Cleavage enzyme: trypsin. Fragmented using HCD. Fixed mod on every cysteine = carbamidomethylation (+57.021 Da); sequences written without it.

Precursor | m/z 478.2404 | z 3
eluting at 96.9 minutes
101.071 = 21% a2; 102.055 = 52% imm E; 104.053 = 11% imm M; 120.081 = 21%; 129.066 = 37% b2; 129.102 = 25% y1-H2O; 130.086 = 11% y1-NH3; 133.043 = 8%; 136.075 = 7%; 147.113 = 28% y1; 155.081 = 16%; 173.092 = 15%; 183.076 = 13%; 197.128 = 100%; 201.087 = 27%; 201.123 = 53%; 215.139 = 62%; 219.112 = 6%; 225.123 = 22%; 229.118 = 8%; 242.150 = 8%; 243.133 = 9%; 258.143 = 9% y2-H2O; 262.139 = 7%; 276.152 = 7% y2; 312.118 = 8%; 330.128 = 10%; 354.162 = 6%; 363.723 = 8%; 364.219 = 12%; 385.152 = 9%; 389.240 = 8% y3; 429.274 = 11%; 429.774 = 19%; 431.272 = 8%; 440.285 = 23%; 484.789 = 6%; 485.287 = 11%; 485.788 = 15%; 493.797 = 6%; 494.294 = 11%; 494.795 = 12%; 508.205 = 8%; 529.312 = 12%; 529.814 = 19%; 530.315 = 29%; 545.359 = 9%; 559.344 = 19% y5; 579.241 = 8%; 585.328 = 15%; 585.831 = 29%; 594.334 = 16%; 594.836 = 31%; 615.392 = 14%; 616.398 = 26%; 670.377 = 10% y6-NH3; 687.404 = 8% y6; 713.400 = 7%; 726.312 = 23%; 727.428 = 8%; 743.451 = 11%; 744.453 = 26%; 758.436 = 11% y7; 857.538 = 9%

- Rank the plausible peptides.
  AGMSAEQAQGLLEK (high, 99%)

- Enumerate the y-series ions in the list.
  y1, y2, y3, y5, y6 and y7.

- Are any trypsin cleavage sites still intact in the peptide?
  No site was missed.